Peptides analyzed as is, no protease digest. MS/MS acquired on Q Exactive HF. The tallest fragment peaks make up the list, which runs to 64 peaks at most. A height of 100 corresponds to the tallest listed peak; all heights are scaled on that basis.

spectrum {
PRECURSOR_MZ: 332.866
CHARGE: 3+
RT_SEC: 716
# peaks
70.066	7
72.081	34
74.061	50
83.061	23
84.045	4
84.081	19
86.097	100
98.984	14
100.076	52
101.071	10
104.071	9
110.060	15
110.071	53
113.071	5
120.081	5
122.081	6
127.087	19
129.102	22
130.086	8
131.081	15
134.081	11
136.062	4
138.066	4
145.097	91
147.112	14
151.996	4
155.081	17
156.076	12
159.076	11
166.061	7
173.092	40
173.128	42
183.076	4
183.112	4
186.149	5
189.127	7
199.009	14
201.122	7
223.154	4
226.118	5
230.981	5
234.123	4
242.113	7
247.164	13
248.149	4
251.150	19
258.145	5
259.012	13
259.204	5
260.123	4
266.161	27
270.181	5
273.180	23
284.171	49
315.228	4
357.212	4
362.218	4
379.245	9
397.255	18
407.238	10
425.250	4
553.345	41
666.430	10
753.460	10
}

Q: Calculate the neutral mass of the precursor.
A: 995.576 Da; that is (m/z − 1.00728) times 3.

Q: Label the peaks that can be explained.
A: imm. V (72.081) | y1^2 (74.061) | imm. K-17 (84.081) | imm. L/I (86.097) | imm. H (110.071) | y1-18 (129.102) | y1-17 (130.086) | int(AS-28) (131.081) | a2 (145.097) | y1 (147.112) | b2-18 (155.081) | int(AS) (159.076) | b2 (173.092) | int(SL-28) (173.128) | int(SL-18) (183.112) | int(SL) (201.122) | int(IH-28) (223.154) | b3-18 (226.118) | int(TAS-18) (242.113) | int(IH) (251.150) | int(SLG) (258.145) | int(TAS) (260.123) | y2-18 (266.161) | int(LGV) (270.181) | y2 (284.171) | int(SLGV) (357.212) | y3-18 (379.245) | y3 (397.255) | int(GVIH) (407.238) | y5 (553.345) | y6 (666.430) | y7 (753.460)

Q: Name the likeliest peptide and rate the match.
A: ATASLGVIHK
Est. probability: 99%

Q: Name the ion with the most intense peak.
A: The ion imm. L/I gives the peak at m/z 86.097; it corresponds to the immonium ion of leucine or isoleucine.